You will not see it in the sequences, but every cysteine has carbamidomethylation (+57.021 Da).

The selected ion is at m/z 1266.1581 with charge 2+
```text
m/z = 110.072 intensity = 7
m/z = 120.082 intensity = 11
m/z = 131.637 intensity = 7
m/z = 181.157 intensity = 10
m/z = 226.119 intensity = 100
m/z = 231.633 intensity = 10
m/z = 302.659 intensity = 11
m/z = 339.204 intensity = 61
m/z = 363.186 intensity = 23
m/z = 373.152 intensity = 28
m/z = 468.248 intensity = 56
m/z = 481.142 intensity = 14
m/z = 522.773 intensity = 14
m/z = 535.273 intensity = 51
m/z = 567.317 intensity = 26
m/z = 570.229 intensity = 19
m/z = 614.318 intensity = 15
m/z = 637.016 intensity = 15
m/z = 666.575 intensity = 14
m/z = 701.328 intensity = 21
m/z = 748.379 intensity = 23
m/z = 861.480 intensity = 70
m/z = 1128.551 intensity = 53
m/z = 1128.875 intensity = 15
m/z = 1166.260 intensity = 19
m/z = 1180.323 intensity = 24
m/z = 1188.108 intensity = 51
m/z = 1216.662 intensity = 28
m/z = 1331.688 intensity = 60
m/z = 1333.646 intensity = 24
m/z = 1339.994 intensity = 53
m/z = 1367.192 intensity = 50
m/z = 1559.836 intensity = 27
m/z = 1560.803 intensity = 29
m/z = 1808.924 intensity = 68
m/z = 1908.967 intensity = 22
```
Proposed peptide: GVPQIEVTFDIDANGILNVTATDK picked at isotope +1 (confidence 90%)
Mods: none
Bond coverage: 6 of 23
Neutral mass: 2530.302 Da (M+1 peak)
Fragment matches: 363.19 -> y3, 535.27 -> y5, 748.38 -> y7, 861.48 -> y8, 1216.66 -> y12, 1331.69 -> y13, 339.20 -> PQI internal, 468.25 -> PQIE internal, 567.32 -> PQIEV internal, 120.08 -> immonium F

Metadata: Sample species: Homo sapiens. For digestion, trypsin was used. Fragmentation was done with HCD.